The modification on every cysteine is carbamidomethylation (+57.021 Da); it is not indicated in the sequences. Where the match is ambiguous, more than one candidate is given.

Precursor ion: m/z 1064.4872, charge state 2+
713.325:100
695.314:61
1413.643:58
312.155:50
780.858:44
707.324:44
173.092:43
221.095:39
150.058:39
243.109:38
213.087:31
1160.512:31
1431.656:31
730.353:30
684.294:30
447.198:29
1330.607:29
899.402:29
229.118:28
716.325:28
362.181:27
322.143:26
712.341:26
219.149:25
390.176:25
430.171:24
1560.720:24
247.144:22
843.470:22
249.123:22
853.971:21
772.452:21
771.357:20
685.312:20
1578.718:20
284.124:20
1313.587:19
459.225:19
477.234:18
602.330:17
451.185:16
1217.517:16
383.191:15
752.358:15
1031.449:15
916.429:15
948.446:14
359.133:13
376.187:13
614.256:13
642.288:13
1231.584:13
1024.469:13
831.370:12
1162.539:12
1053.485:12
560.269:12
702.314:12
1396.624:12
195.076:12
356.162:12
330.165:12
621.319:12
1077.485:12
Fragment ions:
713.325: b8-NH3
1413.643: b14-H2O
312.155: internal VET-H2O
173.092: internal TA
221.095: y2
150.058: y1
243.109: b3
1431.656: b14
730.353: b8
447.198: b5
1330.607: b13
899.402: b9-NH3
229.118: internal VE
362.181: a4
322.143: y3
712.341: b8-H2O
219.149: internal FV-CO
390.176: b4
430.171: b5-NH3
1560.720: b15-H2O
247.144: internal FV
249.123: internal TF
1578.718: b15
1313.587: b13-NH3
477.234: internal TFVE
451.185: y4
1217.517: b12
1031.449: b10
916.429: b9
376.187: internal FVE
614.256: b7-NH3
330.165: internal VET
Match: AGNFGPSVWDEGLTFVETAM, 0.99
Elemental formula: C96H138N22O31S
Calculated mass: 2126.9619 Da
Precursor mass error: -1.0 ppm
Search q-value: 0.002
Measured neutral mass: 2126.960 Da
Order not shown by the fragments: A1-N3, P6-V8, E11-G12

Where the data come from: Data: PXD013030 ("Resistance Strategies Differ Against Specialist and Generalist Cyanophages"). Recorded for this sample: organism: Synechococcus; treatment: cyanophage infection. Cleavage enzyme: trypsin. Spectra were acquired by HCD fragmentation; the instrument was Q Exactive.